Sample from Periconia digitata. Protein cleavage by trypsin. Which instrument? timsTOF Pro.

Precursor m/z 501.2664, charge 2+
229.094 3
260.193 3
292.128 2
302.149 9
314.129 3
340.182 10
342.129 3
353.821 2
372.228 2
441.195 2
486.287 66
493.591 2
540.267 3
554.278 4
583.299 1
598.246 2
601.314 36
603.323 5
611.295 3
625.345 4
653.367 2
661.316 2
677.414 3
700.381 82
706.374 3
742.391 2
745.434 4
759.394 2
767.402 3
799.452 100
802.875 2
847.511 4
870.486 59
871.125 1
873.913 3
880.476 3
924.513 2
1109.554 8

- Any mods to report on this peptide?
  Nope.

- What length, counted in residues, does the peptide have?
  Residues: 9.

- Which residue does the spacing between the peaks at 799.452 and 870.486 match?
  Gap 71.034: alanine (A), residue mass 71.037.

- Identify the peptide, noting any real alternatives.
  MAVVDPELK (99%)

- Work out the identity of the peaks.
  m/z 260.193: y2
m/z 302.149: b3
m/z 340.182: int PEL
m/z 342.129: int DPE
m/z 441.195: int VDPE
m/z 486.287: y4
m/z 583.299: y5-H2O
m/z 601.314: y5
m/z 700.381: y6
m/z 799.452: y7
m/z 870.486: y8

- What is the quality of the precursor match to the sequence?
  Calculated m/z 501.2704 implies an error of -8.1 ppm.